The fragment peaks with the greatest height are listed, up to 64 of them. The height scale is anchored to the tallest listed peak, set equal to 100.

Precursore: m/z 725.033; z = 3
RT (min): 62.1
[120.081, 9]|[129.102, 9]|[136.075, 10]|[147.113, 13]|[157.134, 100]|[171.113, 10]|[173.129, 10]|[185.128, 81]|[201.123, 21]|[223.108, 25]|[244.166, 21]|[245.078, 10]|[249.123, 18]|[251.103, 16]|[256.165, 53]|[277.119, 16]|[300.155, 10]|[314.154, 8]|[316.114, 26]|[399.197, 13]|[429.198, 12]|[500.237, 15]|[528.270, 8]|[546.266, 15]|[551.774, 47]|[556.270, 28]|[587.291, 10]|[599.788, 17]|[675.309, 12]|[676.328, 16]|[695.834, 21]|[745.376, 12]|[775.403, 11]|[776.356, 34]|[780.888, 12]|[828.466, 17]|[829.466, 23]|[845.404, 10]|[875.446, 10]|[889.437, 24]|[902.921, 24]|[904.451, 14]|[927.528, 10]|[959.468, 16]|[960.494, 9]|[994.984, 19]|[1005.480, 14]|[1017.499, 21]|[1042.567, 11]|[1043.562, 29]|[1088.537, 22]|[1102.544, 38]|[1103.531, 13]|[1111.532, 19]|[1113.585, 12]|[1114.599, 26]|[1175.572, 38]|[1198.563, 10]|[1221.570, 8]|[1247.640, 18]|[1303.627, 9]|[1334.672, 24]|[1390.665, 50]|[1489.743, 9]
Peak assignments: 147.113 y_1 +K; 399.197 y_3 +HD; 546.266 y_4 +F; 675.309 y_5 +E; 776.356 y_6 +T; 889.437 y_7 +I; 1017.499 y_8 +Q; 1088.537 y_9 +A; 1175.572 y_10 +S; 1303.627 y_11 +Q; 1390.665 y_12 +S; 695.834 y_12^2+; 1489.743 y_13 +V; 745.376 y_13^2+; 780.888 y_14^2+ +A; 845.404 y_15^2+ +E; 902.921 y_16^2+ +D; 959.468 y_17^2+ +L; 994.984 y_18^2+ +A; 185.128 b_2 +AL; 256.165 b_3 +A; 129.102 y_1-H2O; 1005.480 b_19-NH3^2+; 157.134 a_2; 171.113 internal AV; 245.078 internal DE; 249.123 internal EF-CO; 277.119 internal EF; 300.155 internal ALD; 316.114 internal DEA; 429.198 internal ALDE; 120.081 immonium F
Leading candidate: ALALDEAVSQSAQITEFHDK (almost certain, 99%)
Cleavages seen: 17 of 19 | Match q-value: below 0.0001 | Species: Mus musculus | Neutral mass: 2172.077 Da | Order not shown by the fragments: A1-L2, H18-D19

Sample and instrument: Species of origin: Mus musculus. Conditions of this sample: material: primary myoblasts; genotype: floxed control (Tnf flox); time: 2 days differentiation; extract: nuclear protein fraction. Cleaved with trypsin. MS2 spectra: HCD, acquired on Orbitrap Exploris 480.